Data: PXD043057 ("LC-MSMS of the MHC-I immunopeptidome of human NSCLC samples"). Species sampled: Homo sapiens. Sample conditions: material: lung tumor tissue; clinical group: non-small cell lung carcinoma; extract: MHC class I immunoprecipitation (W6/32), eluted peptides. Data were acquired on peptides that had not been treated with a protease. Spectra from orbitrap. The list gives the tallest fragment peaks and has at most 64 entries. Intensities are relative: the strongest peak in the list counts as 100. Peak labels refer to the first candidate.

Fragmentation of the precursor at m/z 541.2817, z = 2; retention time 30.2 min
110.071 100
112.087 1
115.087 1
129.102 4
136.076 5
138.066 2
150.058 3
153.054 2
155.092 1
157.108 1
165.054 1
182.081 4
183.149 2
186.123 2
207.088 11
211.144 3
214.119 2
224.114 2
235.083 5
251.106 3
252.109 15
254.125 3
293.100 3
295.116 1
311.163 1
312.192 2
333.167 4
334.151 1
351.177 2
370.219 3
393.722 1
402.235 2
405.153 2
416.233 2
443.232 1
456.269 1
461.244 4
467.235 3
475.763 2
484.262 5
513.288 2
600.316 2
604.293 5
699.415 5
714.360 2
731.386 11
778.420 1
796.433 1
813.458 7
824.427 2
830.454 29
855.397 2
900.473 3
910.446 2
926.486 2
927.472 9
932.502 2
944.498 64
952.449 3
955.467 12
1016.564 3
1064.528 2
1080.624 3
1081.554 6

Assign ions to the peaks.
y1 150.058, y2 251.106, y4 461.244, y6 731.386, y7 830.454, y8 944.498, b2 252.109, b3 351.177, b5^2 311.163, b7^2 416.233, b8 932.502, y4-H2O 443.232, y5-NH3 600.316, y6-NH3 714.360, y8-H2O 926.486, y8-NH3 927.472, b2-NH3 235.083, b3-H2O 333.167, b3-NH3 334.151, b5-NH3 604.293, a2 224.114, precursor 1081.554, PL-CO internal 183.149, NV-CO internal 186.123, PL internal 211.144, NV internal 214.119, PLT internal 312.192, VNR internal 370.219, NVNR internal 484.262, imm H 110.071, imm R-NH3 112.087

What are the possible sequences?
HNVNRPLTM - 99%